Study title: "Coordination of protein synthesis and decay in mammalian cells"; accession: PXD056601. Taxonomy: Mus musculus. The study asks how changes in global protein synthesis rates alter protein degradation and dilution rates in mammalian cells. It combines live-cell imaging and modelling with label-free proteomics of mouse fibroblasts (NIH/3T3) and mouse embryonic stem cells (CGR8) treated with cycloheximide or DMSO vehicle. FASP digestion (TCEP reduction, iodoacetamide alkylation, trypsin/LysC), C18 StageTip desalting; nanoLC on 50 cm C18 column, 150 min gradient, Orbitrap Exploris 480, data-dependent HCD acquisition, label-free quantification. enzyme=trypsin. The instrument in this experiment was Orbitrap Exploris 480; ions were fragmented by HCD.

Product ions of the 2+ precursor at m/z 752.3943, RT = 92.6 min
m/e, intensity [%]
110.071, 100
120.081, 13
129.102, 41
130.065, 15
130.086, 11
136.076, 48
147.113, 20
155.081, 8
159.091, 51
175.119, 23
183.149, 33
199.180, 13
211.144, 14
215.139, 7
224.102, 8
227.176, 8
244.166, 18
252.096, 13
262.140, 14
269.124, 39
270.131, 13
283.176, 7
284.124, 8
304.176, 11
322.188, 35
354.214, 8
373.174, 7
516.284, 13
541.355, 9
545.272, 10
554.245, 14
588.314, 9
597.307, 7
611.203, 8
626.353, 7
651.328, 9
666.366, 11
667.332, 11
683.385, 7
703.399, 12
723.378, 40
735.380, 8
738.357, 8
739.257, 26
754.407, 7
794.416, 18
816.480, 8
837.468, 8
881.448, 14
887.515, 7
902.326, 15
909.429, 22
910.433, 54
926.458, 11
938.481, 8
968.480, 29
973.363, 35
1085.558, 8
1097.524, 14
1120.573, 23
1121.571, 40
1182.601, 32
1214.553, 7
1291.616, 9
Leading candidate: LAHPFSLAIYEDK
How sure: high
Chemical formula: C71H106N16O20 | Monoisotopic mass: 1502.7769 Da | Precursor error: -1.9 ppm | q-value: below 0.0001 | Taxon: Mus musculus
Identified fragments: [(147.11, "y1"), (262.14, "y2"), (554.25, "y4"), (667.33, "y5"), (938.48, "y8"), (1085.56, "y9"), (1182.60, "y10"), (322.19, "b3"), (837.47, "b8"), (129.10, "y1-H2O"), (130.09, "y1-NH3"), (373.17, "y3-H2O"), (651.33, "y11-H2O 2+"), (304.18, "b3-H2O"), (516.28, "internal PFSLA"), (110.07, "imm H"), (120.08, "imm F"), (136.08, "imm Y")]